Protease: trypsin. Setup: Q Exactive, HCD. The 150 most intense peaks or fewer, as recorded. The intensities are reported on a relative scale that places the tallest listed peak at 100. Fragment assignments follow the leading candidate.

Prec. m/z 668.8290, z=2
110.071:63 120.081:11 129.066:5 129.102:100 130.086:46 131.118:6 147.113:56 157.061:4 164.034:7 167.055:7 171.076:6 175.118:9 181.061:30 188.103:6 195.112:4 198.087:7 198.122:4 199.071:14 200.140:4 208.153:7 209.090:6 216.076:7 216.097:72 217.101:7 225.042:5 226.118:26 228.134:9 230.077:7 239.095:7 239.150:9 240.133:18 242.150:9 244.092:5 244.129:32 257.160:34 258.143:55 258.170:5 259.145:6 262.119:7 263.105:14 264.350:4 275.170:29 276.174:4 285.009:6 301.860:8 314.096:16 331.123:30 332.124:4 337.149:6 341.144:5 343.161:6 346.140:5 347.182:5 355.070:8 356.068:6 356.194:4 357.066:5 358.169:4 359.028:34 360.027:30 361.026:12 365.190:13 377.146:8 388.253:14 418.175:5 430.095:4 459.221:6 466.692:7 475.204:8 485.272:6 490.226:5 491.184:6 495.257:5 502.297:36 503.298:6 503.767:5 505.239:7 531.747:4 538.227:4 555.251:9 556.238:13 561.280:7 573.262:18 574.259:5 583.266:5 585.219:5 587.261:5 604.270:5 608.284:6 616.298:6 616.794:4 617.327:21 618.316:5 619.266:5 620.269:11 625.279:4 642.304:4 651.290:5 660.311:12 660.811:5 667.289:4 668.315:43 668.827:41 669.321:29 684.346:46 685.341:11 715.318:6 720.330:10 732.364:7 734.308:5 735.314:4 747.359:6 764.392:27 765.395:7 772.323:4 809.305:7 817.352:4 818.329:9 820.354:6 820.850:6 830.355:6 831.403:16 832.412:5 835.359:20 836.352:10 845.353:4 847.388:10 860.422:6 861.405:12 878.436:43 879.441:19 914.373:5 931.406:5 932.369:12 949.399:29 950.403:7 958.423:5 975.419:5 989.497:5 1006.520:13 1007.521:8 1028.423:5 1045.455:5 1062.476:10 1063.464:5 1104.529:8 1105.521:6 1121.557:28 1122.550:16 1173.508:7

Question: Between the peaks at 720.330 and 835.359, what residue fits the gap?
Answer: Gap of 115.029 observed, consistent with residue mass 115.027 for aspartate (D).

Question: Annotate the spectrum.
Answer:
  147.113 y1 +K
  275.170 y2 +Q
  388.253 y3 +L
  502.297 y4 +N
  617.327 y5 +D
  764.392 y6 +F
  878.436 y7 +N
  1006.520 y8 +K
  503.767 y8^2+
  1121.557 y9 +D
  561.280 y9^2+
  216.097 b2 +SQ
  331.123 b3 +D
  459.221 b4 +K
  573.262 b5 +N
  720.330 b6 +F
  835.359 b7 +D
  949.399 b8 +N
  475.204 b8^2+
  1062.476 b9 +L
  531.747 b9^2+
  129.102 y1-H2O
  130.086 y1-NH3
  257.160 y2-H2O
  258.143 y2-NH3
  485.272 y4-NH3
  747.359 y6-NH3
  860.422 y7-H2O
  861.405 y7-NH3
  989.497 y8-NH3
  495.257 y8-NH3^2+
  1104.529 y9-NH3
  616.298 y10-H2O^2+
  198.087 b2-H2O
  199.071 b2-NH3
  314.096 b3-NH3
  555.251 b5-H2O
  556.238 b5-NH3
  817.352 b7-H2O
  818.329 b7-NH3
  932.369 b8-NH3
  466.692 b8-NH3^2+
  1045.455 b9-NH3
  1173.508 b10-NH3
  587.261 b10-NH3^2+
  188.103 a2
  660.311 prec-NH3^2+
  668.827 prec^2+
  200.140 int. NL-CO
  228.134 int. NL
  230.077 int. DN
  242.150 int. LQ
  244.092 int. QD
  244.129 int. DK
  262.119 int. NF
  343.161 int. DNL
  356.194 int. NLQ
  358.169 int. DKN
  377.146 int. NFD
  490.226 int. FDNL
  491.184 int. NFDN
  505.239 int. DKNF
  120.081 F immonium
  217.101 b2 M+1
  259.145 y2-NH3 M+1
  276.174 y2 M+1
  332.124 b3 M+1
  503.298 y4 M+1
  616.794 y10-H2O^2+ M+1
  660.811 prec-NH3^2+ M+1
  765.395 y6 M+1
  879.441 y7 M+1
  950.403 b8 M+1
  1007.521 y8 M+1

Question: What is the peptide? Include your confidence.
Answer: SQDKNFDNLQK (prob. 99%)

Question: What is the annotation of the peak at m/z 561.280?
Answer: That's y9^2+ at m/z 561.280, in other words the last 9 residues (DKNFDNLQK), charge 2+.

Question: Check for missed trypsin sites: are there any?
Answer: 1; cleavage was missed after K4.

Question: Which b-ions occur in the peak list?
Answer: b2, b3, b4, b5, b6, b7, b8 and b9.